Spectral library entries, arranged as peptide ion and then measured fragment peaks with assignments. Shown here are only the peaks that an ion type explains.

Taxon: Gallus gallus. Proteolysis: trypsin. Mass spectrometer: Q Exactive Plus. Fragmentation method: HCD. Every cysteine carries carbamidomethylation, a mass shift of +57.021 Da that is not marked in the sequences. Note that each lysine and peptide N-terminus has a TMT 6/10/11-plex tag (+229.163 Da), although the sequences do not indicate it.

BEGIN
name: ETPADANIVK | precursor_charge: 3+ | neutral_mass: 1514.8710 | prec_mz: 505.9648
mass/charge	Relative	ion
158.092	21	internal AN-CO
159.076	49	internal AD-CO
186.087	59	internal AN
187.071	46	internal AD
200.139	91	internal NI-CO
228.134	18	internal NI
230.170	236	whole tag
284.124	108	internal PAD
301.115	22	internal DAN
331.217	17	a1
359.212	106	b1
359.250	20	y1-NH3
376.275	857	y1
432.266	32	a2
442.251	38	b2-H2O
460.260	412	b2
475.343	1000	y2
588.428	106	y3
600.355	34	a4
628.350	203	b4
702.471	39	y4
743.376	728	b5
814.413	264	b6
900.456	77	a7
928.456	336	b7
END
Confidence: 99%

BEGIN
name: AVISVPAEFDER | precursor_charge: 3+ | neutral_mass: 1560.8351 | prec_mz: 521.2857
mass/charge	Relative	ion
102.055	189	immonium E
120.081	244	immonium F
141.102	388	internal PA-CO
158.091	90	y1-NH3
169.097	294	internal PA
175.118	612	y1
183.112	116	internal IS-H2O
201.123	81	internal IS
230.169	647	whole tag
273.213	87	a1
286.150	96	y2-H2O
287.134	119	y2-NH3
298.138	133	internal PAE
301.206	325	b1
304.161	1000	y2
372.280	109	a2
400.274	686	b2
432.196	126	y7++
513.359	524	b3
566.252	182	y4
572.392	87	a4
582.379	845	b4-H2O
600.391	798	b4
671.460	103	a5
681.454	198	b5-H2O
695.296	289	y5
699.456	106	b5
766.334	560	y6
863.386	600	y7
END
Confidence: 99%

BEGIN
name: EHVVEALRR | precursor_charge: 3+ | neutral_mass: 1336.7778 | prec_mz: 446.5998
mass/charge	Relative	ion
110.071	368	immonium H
112.087	140	immonium R-NH3
157.108	48	y1-H2O
158.092	40	y1-NH3
175.119	582	y1
209.140	70	internal HV-CO
229.118	31	internal VE
230.170	91	whole tag
237.134	51	internal HV
248.639	312	b2++
258.174	306	y4++
298.173	185	b3++
331.218	108	y2
347.708	52	b4++
359.209	268	b1
372.228	82	y6++
412.230	83	b5++
421.763	53	y7++
427.275	35	y3-NH3
440.925	95	p-NH3+++
444.303	35	y3
468.275	164	a2
470.271	52	internal EALR
490.292	112	y8++
496.270	1000	b2
498.315	108	y4-NH3
515.341	93	y4
567.344	50	a3
595.339	228	b3
626.374	31	y5-H2O
627.355	160	y5-NH3
644.383	123	y5
694.404	51	b4
726.424	150	y6-NH3
743.450	105	y6
823.451	71	b5
825.485	37	y7-NH3
END
Confidence: 99%